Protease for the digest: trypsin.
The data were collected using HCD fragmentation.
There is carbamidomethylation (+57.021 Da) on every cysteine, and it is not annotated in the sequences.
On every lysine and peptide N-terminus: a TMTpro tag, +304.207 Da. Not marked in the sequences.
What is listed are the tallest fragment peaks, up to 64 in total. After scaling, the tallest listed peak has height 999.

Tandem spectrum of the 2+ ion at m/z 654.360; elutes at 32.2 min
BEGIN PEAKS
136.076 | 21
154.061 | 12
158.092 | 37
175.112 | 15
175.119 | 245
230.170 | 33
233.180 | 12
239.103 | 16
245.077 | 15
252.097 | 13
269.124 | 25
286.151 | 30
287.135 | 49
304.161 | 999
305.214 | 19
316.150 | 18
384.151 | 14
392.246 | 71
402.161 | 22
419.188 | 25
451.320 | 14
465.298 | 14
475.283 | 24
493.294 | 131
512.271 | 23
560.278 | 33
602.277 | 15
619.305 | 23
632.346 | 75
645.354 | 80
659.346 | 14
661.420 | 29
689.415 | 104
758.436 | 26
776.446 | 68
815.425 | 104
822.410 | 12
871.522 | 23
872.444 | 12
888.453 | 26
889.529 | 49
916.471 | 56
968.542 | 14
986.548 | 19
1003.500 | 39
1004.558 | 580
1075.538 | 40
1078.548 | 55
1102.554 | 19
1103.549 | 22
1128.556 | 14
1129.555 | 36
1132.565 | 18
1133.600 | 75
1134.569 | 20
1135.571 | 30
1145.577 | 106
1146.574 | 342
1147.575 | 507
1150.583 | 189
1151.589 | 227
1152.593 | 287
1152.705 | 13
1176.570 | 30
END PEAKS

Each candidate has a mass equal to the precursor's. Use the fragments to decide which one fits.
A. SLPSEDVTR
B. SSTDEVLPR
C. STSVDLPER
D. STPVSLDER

Option D.

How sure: 99%
Ion assignments: 158.09: y1-NH3, 175.12: y1, 245.08: int DE, 286.15: y2-H2O, 287.14: y2-NH3, 304.16: y2, 305.21: intact tag, 316.15: int SLD, 392.25: b1, 402.16: y3-NH3, 419.19: y3, 465.30: a2, 475.28: b2-H2O, 493.29: b2, 512.27: int PVSLD, 602.28: y5-NH3, 619.31: y5, 645.35: precursor-H2O(2+), 661.42: a4, 689.42: b4, 758.44: b5-H2O, 776.45: b5, 815.43: y7, 871.52: b6-H2O, 889.53: b6, 916.47: y8, 986.55: b7-H2O, 1004.56: b7, 1133.60: b8